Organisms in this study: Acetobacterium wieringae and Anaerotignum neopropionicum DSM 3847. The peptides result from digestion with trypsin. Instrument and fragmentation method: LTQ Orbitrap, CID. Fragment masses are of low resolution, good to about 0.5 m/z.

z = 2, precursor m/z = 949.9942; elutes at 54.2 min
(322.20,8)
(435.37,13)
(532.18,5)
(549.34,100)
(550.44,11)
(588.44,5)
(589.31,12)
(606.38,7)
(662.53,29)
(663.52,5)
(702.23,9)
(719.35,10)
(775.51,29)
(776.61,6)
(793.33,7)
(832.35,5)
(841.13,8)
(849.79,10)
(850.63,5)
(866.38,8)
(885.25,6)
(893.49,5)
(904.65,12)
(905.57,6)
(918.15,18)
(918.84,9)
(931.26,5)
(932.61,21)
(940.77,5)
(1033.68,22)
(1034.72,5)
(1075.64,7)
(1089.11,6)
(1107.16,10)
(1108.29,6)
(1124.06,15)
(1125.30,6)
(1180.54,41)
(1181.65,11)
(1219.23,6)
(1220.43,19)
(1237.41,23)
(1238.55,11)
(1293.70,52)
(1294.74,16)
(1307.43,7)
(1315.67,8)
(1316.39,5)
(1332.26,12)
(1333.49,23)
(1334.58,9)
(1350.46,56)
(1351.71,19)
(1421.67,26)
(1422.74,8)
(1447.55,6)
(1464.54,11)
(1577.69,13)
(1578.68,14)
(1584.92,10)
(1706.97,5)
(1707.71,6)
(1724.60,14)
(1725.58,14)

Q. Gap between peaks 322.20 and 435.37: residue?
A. A residue mass of 113.08, that of leucine or isoleucine (L/I), matches the observed gap of 113.17.

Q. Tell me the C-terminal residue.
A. Arginine (R)

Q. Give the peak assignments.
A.
ion	m/z
y2 +FR	322.20
y3 +L	435.37
y4 +N	549.34
y5 +I	662.53
y6 +L	775.51
y7 +E	904.65
y8 +E	1033.68
y9 +M(ox)	1180.54
y10 +L	1293.70
y11 +Q	1421.67
y12 +Y	1584.92
y13++ +N	849.79
y14++ +S	893.49
b5	606.38
b6 +L	719.35
b7 +M(ox)	866.38
b10 +EEL	1237.41
b11 +I	1350.46
b12 +N	1464.54
b13 +L	1577.69
b14 +F	1724.60
y4-NH3	532.18
y13-H2O++	841.13
b5-H2O	588.44
b5-NH3	589.31
b6-NH3	702.23
b10-NH3	1220.43
b11-NH3	1333.49
b12-NH3	1447.55
b14-H2O	1706.97
b14-NH3	1707.71
y4 isotope	550.44
y5 isotope	663.52
y6 isotope	776.61
y7 isotope	905.57
y8 isotope	1034.72
y9 isotope	1181.65
b10 isotope	1238.55
y10 isotope	1294.74
b11-NH3 isotope	1334.58
y11 isotope	1422.74
b13 isotope	1578.68
b14 isotope	1725.58

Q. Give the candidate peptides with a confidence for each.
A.
1. ISNYQLM(ox)EELINLFR | confident

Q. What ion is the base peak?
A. For m/z 549.34, the assignment is y4: the last 4 residues (NLFR), charge 1+.

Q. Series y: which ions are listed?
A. y2, y3, y4, y5, y6, y7, y8, y9, y10, y11, y12, y13 and y14.

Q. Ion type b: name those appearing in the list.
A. b5, b6, b7, b10, b11, b12, b13 and b14.